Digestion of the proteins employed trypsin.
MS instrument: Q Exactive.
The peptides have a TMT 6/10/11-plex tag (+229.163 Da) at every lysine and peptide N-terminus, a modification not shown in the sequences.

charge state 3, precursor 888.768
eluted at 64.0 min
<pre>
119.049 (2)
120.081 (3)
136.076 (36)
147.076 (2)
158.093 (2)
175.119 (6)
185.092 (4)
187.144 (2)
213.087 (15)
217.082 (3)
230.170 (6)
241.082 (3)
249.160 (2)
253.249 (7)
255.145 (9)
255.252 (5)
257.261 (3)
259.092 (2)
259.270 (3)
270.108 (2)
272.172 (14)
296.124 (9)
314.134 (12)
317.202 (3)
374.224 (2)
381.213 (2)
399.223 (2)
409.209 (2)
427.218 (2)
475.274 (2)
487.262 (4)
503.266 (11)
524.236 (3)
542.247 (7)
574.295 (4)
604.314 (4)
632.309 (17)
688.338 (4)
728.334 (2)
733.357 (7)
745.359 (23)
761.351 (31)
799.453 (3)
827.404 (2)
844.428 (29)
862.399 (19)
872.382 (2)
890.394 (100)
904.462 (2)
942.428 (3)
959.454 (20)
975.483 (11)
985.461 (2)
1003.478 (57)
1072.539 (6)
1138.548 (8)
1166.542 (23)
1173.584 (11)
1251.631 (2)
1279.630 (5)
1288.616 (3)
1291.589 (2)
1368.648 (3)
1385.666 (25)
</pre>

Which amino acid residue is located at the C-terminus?
The residue is arginine (R).

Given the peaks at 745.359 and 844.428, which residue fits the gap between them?
Gap 99.069: valine (V), residue mass 99.068.

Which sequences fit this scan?
#1 SGEEEELYLPDTIDVGNSSQPR (prob. 0.99)

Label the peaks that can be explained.
890.39 = b6; 1003.48 = b7; 136.08 = Imm-Y; 761.35 = b5; 844.43 = y8; 1385.67 = y13; 1166.54 = b8; 745.36 = y7; 959.45 = y9; 862.40 = a6; 632.31 = b4; 213.09 = int(PD); 272.17 = y2; 314.13 = int(PDT); 503.27 = b3; 975.48 = a7; 1173.58 = y11; 255.15 = y2-NH3; 296.12 = int(PDT-H2O); 1138.55 = a8; 542.25 = int(PDTID); 733.36 = a5; 1072.54 = y10; 230.17 = whole tag; 175.12 = y1; 1279.63 = b9; 688.34 = y6; 574.30 = y5; 185.09 = int(PD-CO); 487.26 = y4; 604.31 = a4; 1288.62 = y12; 317.20 = b1; 1368.65 = y13-NH3; 241.08 = int(EE-H2O); 217.08 = int(DT); 942.43 = y9-NH3; 985.46 = b7-H2O; 374.22 = b2; 259.09 = int(EE); 427.22 = int(LPDT); 1251.63 = a9; 827.40 = y8-NH3; 728.33 = y7-NH3; 872.38 = b6-H2O; 158.09 = y1-NH3; 475.27 = a3

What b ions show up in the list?
b1, b2, b3, b4, b5, b6, b7, b8 and b9.

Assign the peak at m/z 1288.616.
m/z 1288.616 corresponds to y12, i.e. the last 12 residues (DTIDVGNSSQPR), charge 1+.

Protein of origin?
Ras-related protein Rab7 (P31022, Pisum sativum), residues 179 to 200.

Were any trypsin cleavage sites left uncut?
Zero.